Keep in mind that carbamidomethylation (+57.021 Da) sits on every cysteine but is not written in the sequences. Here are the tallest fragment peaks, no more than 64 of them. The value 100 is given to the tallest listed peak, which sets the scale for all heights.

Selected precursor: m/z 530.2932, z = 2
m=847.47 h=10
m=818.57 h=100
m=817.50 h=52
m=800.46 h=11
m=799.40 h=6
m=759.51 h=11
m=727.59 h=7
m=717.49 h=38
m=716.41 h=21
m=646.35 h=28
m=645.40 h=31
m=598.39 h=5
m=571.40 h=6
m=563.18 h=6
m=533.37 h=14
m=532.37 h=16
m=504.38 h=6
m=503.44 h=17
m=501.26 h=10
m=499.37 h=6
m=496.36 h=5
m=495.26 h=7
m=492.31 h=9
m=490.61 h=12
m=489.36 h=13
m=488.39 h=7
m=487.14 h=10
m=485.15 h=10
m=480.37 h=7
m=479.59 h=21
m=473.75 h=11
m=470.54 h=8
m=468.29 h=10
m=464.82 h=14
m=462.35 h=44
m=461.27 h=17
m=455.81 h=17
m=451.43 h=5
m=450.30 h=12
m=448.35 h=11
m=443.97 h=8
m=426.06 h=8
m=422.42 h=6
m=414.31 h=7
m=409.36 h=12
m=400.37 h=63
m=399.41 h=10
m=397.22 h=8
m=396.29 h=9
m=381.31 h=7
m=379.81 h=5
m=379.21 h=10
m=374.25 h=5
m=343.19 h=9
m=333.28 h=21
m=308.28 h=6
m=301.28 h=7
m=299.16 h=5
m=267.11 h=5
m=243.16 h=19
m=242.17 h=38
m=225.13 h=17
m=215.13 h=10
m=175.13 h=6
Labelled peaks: y1 at 175.13, b2-NH3 at 225.13, b2 at 242.17, y3 at 333.28, b3 at 343.19, b4-H2O at 396.29, b4 at 414.31, y4 at 462.35, a5 at 499.37, y5 at 533.37, b6 at 598.39, y7 at 717.49, b7 at 727.59, y8 at 818.57
Putative peptide: IQTALAQ[Deamidated]TGR, probability 95%
Molecular formula: C44H78N14O16
Share of listed intensity explained: 33%
Bonds covered: 7 of 9
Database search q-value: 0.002
Protein: Penicillin-binding protein activator LpoB (MXAN_5684, Q1D0K1)
Position in protein: 99-108
Order taken from the database: I1-Q2, T8-G9

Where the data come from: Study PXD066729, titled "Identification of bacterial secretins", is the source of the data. Conditions of this sample: material: cell envelope. Protein digestion was performed with trypsin. Tandem mass spectra were obtained on LTQ Orbitrap Elite by means of CID fragmentation. Fragment tolerance: 0.5 m/z.